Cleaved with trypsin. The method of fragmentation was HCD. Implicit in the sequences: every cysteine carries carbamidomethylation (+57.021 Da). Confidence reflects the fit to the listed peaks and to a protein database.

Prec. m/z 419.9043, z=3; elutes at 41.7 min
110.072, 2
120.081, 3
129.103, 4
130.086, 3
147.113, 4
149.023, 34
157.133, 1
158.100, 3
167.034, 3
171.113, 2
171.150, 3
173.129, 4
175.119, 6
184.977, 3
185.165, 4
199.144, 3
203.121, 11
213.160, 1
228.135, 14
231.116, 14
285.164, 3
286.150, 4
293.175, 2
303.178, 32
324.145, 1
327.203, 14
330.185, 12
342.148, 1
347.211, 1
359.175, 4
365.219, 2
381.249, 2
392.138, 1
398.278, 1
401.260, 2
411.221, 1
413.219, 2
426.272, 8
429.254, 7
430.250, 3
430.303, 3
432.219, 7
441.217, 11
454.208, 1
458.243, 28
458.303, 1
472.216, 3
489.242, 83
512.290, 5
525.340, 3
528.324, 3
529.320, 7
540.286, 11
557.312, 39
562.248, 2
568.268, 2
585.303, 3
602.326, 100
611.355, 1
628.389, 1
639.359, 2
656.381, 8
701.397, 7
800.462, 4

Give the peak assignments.
y1+: 175.119
y2+: 303.178
y3+: 432.219
y4+: 489.242
y5+: 602.326
y6+: 701.397
y7+: 800.462
b2+: 231.116
b3+: 330.185
b4+: 458.243
b5+: 557.312
b6+: 656.381
y2-NH3+: 286.150
y4-NH3+: 472.216
y5-NH3+: 585.303
b4-NH3+: 441.217
b5-NH3+: 540.286
b6-NH3+: 639.359
a2+: 203.121
a4+: 430.250
a5+: 529.320
a6+: 628.389
int. IG: 171.113
int. VV-CO: 171.150
int. VI-CO: 185.165
int. VV: 199.144
int. VI: 213.160
int. VQ: 228.135
int. VVQ: 327.203
int. VVQV: 426.272

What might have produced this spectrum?
MVVQVVIGEQR (99%)

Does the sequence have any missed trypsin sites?
No.

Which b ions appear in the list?
b2, b3, b4, b5 and b6.

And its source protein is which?
Dynein light chain Tctex-type protein 2B (DYNLT2B, Q8WW35), residues 91 to 101.